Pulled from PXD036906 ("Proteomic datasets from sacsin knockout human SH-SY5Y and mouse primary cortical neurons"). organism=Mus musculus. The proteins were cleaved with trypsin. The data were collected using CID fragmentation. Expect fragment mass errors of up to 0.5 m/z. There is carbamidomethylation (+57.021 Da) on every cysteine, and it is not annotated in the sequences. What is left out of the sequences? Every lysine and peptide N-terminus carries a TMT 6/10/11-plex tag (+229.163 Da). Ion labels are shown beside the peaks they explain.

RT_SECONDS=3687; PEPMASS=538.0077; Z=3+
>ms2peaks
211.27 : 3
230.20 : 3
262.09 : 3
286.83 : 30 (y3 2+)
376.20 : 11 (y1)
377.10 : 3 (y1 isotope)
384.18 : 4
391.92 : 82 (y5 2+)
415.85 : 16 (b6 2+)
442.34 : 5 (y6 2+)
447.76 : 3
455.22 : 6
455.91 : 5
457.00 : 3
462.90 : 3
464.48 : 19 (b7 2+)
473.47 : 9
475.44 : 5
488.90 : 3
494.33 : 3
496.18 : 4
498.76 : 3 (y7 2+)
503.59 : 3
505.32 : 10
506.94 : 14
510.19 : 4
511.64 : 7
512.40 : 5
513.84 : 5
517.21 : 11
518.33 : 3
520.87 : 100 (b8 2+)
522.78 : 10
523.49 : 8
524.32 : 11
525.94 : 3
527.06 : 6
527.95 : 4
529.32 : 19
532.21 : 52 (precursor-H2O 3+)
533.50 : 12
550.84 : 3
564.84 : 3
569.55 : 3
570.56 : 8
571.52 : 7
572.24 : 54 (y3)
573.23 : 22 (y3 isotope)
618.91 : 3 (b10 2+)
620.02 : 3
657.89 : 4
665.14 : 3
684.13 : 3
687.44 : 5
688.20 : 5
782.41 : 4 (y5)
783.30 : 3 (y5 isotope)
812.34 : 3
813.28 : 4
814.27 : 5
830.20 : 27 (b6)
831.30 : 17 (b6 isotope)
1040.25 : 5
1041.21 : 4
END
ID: TSTPLTPLPVK
Posterior probability: 0.99
Runners-up: -
Calculated monoisotopic mass: 1611.0013 Da | Error: -0.0 ppm | Bonds covered: 6 of 10 | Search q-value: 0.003 | Protein: [F-actin]-monooxygenase MICAL3 (Mical3, Q8CJ19) | Protein positions: 1287-1297 | Taxon: Mus musculus | Observed mass: 1611.001 Da | Stretches of unproven order: T1-P4, P9-V10